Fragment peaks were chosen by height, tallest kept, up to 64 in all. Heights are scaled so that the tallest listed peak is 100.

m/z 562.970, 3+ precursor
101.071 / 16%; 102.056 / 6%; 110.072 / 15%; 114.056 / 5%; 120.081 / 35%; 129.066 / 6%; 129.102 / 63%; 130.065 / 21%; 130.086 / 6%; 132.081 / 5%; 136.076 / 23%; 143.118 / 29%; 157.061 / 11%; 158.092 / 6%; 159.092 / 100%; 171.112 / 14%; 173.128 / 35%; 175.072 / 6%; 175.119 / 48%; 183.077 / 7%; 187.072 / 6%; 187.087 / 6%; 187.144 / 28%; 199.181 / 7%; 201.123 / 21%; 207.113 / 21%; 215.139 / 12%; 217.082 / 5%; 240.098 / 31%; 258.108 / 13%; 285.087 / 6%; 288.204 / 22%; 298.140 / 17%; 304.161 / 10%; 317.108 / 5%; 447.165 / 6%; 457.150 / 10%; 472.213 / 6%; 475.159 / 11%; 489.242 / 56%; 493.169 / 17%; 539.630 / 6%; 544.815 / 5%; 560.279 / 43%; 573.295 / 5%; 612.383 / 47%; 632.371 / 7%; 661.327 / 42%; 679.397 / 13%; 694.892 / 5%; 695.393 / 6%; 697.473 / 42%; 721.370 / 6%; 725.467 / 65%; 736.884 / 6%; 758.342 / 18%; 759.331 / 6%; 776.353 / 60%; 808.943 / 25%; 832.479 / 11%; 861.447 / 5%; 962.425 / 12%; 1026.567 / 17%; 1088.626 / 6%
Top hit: (ac)-TVKLQIWDTAGQER - highly likely, 90%
Formula: C74H119N21O24
Explained intensity: 42%
Protein match: Ras-related protein Rab-4B (RAB4B, P61018)
Protein's organism: Homo sapiens
Neutral mass: 1685.888 Da
Stretches of unproven order: T1-I6, G11-Q12
What each peak is: {"immonium W": 159.09, "y7": 776.35, "y4": 489.24, "y1": 175.12, "y5": 560.28, "y6": 661.33, "internal QE-H2O": 240.10, "y7-H2O": 758.34, "b8": 1026.57, "immonium Q": 101.07, "internal QE": 258.11, "y8": 962.43, "a2": 215.14, "y2": 304.16, "immonium E": 102.06, "y7-NH3": 759.33, "y4-NH3": 472.21, "internal AG": 129.07, "y1-NH3": 158.09, "internal DT": 217.08}

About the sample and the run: Taxon: Homo sapiens. Sample conditions: material: peripheral blood mononuclear cells; treatment: inflammatory stimulation plus dexamethasone; extract: cytoplasmic proteins. The digest was prepared with trypsin. Fragmentation by HCD.